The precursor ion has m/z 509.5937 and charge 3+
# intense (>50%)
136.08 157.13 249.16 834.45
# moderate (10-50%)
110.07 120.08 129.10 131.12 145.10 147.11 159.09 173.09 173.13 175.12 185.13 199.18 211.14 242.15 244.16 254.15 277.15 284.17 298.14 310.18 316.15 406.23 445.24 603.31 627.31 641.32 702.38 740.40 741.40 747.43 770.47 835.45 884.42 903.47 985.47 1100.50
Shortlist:
1. [Acetyl]-NSLSSLLETLIS[Phospho]K: moderate, 70%
2. [Acetyl]-NSLSSLLET[Phospho]LISK: very weak, 25%
From protein: Unconventional myosin-Ih (MYO1H, Q8N1T3)
Location: 576-588
Species: Homo sapiens
Ions assigned, taking the likeliest candidate:
a1 or y1-H2O 129.10
y1 147.11
b1 157.13
b2 244.16
y5 641.32
y6 770.47
b10 1100.50

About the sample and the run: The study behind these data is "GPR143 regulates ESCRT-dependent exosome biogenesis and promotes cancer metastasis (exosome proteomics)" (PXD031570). The sample originates from Homo sapiens. Run on Q Exactive. The fragment scans are low resolution (about ±0.5 m/z).